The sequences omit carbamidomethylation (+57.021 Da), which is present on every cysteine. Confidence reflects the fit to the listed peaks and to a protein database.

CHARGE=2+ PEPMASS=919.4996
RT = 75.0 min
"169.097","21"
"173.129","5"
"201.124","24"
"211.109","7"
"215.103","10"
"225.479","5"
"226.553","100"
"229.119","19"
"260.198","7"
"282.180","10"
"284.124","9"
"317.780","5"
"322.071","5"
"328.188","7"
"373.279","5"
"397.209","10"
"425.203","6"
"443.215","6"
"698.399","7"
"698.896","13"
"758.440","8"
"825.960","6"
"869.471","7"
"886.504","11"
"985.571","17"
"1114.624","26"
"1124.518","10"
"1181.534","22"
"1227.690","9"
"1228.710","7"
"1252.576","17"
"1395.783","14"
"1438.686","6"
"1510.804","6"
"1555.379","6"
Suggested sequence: Q(deam)VVDPAIEVQGDNVIIK
Match probability: 99%
Modifications: deamidation on Q1; Calculated monoisotopic mass: 1836.9833 Da; Mass error: +0.7 ppm; Backbone bonds with an ion: 10 of 16; Residues the ladder does not order: Q1-V2, P5-A6, G11-V14, I16-K17
Ions assigned: 1114.624: y10 | 201.124: a2 | 169.097: PA internal | 229.119: b2 | 985.571: y9 | 1395.783: y13 | 886.504: y8 | 397.209: DPAI internal | 215.103: VD internal | 282.180: PAI internal | 1227.690: y11 | 284.124: DPA internal | 758.440: y7 | 260.198: y2 | 328.188: b3 | 698.399: y13^2+ | 869.471: y8-NH3 | 211.109: b2-H2O | 1510.804: y14 | 425.203: b4-H2O | 443.215: b4 | 373.279: y3

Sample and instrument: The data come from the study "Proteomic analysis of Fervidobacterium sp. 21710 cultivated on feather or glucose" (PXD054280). Experimental condition: organism: Fervidobacterium sp; strain: DSM 21710; genome: CP126500. Digest: trypsin. Instrument for these spectra: Orbitrap Exploris 480.